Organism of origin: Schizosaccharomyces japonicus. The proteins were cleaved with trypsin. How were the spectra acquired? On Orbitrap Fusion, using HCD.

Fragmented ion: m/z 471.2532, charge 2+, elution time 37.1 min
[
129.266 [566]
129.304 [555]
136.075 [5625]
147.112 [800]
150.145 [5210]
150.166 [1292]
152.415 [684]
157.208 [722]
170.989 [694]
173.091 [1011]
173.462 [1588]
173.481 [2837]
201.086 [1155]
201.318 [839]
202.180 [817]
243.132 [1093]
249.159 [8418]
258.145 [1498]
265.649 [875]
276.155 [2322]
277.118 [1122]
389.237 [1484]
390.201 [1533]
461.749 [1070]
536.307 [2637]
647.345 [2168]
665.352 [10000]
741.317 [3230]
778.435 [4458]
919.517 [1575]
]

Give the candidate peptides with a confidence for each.
YIEFIEK
How sure: 0.99

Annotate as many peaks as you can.
Imm-Y: 136.075
y1: 147.112
int IE: 243.132
a2: 249.159
y2-H2O: 258.145
y2: 276.155
int EF: 277.118
y3: 389.237
int IEF: 390.201
y4: 536.307
y5-H2O: 647.345
y5: 665.352
y6: 778.435

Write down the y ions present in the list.
y1, y2, y3, y4, y5 and y6.

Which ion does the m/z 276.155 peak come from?
The signal at m/z 276.155 corresponds to y2, namely the last 2 residues (EK), charge 1+.

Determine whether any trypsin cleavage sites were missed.
No missed sites.

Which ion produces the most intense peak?
Peak at m/z 665.352, assigned y5: the last 5 residues (EFIEK), charge 1+.